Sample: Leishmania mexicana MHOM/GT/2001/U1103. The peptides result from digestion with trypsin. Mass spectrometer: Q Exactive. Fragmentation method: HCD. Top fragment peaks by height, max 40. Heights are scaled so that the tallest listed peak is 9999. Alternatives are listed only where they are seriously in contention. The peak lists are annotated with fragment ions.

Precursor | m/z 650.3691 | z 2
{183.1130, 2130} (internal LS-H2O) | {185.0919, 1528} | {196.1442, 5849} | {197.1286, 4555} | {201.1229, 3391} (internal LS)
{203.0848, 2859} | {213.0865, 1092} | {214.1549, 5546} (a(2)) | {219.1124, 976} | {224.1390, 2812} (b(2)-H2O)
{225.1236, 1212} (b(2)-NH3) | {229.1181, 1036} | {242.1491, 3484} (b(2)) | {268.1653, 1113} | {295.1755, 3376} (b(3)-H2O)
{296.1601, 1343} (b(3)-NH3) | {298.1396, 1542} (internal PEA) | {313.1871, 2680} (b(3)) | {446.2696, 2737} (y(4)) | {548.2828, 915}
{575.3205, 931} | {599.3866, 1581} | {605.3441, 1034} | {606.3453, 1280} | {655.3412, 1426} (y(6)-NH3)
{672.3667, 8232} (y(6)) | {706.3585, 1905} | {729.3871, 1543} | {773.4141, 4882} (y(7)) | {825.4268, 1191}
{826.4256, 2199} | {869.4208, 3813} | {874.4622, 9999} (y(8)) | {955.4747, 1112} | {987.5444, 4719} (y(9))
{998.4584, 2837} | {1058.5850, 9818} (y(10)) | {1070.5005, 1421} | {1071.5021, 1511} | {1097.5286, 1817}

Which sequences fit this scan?
QLALTTPEALSR
Probability correct: 0.99

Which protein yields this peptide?
Uncharacterized protein (LMXM_19_0520, E9AS04), residues 361 to 372.

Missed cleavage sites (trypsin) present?
Count: 0.

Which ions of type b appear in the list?
b2 and b3.